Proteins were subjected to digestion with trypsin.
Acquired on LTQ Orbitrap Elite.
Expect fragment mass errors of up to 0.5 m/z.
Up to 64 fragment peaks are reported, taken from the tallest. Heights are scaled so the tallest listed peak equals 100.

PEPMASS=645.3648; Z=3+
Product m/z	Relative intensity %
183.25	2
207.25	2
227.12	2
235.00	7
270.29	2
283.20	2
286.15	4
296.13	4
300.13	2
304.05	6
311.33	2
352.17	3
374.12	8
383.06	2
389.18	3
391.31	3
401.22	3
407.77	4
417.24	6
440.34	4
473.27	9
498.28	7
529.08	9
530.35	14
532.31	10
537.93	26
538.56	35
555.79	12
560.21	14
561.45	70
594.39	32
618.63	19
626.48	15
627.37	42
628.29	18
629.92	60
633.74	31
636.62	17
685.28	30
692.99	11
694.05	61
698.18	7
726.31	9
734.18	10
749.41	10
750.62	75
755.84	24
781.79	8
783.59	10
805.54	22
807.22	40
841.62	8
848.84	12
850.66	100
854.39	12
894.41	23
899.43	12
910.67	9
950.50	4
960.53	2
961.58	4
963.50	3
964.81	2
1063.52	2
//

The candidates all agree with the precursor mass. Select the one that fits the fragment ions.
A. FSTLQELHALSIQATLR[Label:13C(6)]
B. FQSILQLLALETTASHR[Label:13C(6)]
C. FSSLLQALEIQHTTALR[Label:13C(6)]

Option: C; peptide: FSSLLQALEIQHTTALR[Label:13C(6)].

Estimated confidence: 0.99
Fragment annotation: 207.25 is a2 | 235.00 is b2 | 304.05 is b3-H2O | 473.27 is y8++ | 530.35 is b5-H2O | 537.93 is y9++ | 594.39 is y10++ | 629.92 is y11++ | 694.05 is y12++ | 750.62 is y13++ | 807.22 is y14++ | 841.62 is y15-H2O++ | 850.66 is y15++ | 894.41 is y16++